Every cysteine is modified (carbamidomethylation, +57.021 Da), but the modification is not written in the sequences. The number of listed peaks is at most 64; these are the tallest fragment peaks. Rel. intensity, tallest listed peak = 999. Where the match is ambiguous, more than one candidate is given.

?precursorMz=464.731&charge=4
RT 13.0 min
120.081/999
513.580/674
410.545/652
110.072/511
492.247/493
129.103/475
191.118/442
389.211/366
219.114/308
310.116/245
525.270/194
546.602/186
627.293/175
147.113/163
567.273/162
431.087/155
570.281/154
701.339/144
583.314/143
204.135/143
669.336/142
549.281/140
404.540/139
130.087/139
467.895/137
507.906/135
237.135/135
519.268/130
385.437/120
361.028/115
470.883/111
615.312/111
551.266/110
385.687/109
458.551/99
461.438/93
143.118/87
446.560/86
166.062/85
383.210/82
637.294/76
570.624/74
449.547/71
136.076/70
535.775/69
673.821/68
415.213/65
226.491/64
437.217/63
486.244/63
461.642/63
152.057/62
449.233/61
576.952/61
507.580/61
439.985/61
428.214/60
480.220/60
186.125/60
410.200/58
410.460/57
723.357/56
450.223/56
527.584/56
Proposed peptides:
1. FAVHGDARATGREM[+15.9949]HGK	0.90
Molecular formula: C77H122N28O24S
Explained intensity: 60%
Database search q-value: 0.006
Precursor neutral mass: 1854.895 Da
Stretches of unproven order: G5-D6, A7-H15
Ion assignments: y1 = 147.113, y2 = 204.135, y11++ = 615.312, y11+++ = 410.545, y13++ = 701.339, y13+++ = 467.895, y14+++ = 513.580, y14++++ = 385.437, y15+++ = 546.602, y16+++ = 570.281, b2 = 219.114, b6 = 627.293, y1-H2O = 129.103, y1-NH3 = 130.087, y2-H2O = 186.125, y11-CH4SO++ = 583.314, y13-CH4SO++ = 669.336, a2 = 191.118, internal-VH = 237.135, internal-HGD = 310.116, Imm-H = 110.072, Imm-F = 120.081, y14++++ M+1 = 385.687

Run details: Origin (species): Homo sapiens. Conditions of this sample: material: brain; extract: sarkosyl-insoluble fraction; clinical group: Parkinson's disease; method: label-free LC-MS/MS, Q Exactive Plus. Digestion enzyme: trypsin. Fragmentation: HCD.